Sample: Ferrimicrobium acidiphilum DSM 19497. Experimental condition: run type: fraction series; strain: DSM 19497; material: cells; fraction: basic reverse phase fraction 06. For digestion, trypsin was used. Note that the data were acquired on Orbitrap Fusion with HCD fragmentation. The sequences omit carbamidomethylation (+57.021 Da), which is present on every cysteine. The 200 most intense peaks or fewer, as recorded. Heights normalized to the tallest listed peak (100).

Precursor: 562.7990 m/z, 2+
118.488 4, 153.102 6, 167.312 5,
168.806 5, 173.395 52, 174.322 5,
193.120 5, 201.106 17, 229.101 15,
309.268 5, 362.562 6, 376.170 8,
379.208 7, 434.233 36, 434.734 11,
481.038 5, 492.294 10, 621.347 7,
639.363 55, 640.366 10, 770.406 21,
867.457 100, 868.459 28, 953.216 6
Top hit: SGLPMFLFGR - 99%
Mods: none; Calculated mass: 1123.5848 Da; Error: -1.2 ppm; Bonds covered: 5 of 9; Protein: Chemotaxis phosphatase CheX-like domain-containing protein (FEAC_12450, A0A0D8FUY2); Species: Ferrimicrobium acidiphilum; Order not fixed by the main ion series: S1-L3, F8-R10
Fragment matches:
y3 379.208
y4 492.294
y5 639.363
y6 770.406
y7 867.457
y7 2+ 434.233
PM-CO internal 201.106
PM internal 229.101
PMF internal 376.170
y7 2+ isotope 434.734
y5 isotope 640.366
y7 isotope 868.459